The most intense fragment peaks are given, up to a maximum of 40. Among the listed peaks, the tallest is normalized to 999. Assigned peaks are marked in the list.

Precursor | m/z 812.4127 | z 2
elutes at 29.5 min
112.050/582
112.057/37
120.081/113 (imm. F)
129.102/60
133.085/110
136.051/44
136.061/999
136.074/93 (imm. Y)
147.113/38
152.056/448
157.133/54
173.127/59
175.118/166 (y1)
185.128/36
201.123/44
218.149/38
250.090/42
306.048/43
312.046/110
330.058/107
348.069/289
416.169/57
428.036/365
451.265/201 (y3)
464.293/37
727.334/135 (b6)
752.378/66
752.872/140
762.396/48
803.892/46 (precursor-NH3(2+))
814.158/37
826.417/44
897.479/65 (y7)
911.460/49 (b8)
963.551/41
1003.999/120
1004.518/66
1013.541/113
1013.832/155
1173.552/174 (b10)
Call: (fo)-NAIREDALFDIYR
How sure: outside chance
Measured neutral mass: 1622.811 Da

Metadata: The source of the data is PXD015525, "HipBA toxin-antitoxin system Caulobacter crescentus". Species: Caulobacter vibrioides NA1000. Sample conditions: strain: NA1000; material: cells; genotype: wild type; time: exponential phase; medium: PYE; extract: SCX fraction, IMAC phosphopeptide enrichment. Protease for the digest: trypsin. MS2 spectra: HCD, acquired on Q Exactive.